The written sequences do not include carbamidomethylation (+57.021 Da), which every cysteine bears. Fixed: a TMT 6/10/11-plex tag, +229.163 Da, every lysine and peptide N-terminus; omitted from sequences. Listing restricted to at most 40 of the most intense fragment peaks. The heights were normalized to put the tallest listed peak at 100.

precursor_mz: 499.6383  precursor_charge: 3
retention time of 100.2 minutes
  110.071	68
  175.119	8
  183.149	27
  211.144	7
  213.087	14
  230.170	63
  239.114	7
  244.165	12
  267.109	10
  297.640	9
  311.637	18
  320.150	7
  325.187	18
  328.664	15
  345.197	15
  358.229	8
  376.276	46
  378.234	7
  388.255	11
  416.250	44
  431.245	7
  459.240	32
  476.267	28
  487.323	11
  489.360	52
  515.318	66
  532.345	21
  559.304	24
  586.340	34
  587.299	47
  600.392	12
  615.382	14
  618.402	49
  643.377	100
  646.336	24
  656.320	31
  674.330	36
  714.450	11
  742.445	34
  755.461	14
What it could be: {"WVQVHELK": "confident"}
PTMs: only the fixed ones
Elemental formula: C65[13C]8H115N15[15N]2O16
Calculated mass: 1495.8917 Da
Measured neutral mass: 1495.893 Da
Residues the ladder does not order: none
Peaks accounted for: y1 = 376.276, y2 = 489.360, y3 = 618.402, y4 = 755.461, y4 2+ = 378.234, b1 = 416.250, b2 = 515.318, b3 = 643.377, b4 = 742.445, y3-H2O = 600.392, b5-H2O 2+ = 431.245, a1 = 388.255, a2 = 487.323, a3 = 615.382, a4 = 714.450, int. HE-CO = 239.114, int. HE = 267.109, immonium H = 110.071, tag ion = 230.170

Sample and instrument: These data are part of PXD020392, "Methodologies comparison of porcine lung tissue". Sample species: Sus scrofa domesticus. Recorded for this sample: material: lung tissue; tmt mix: control and hydrogen sulfide inhalation lung samples; fraction: fraction 4. The proteins were cleaved with trypsin. Acquisition details: instrument Orbitrap Fusion Lumos, fragmentation HCD.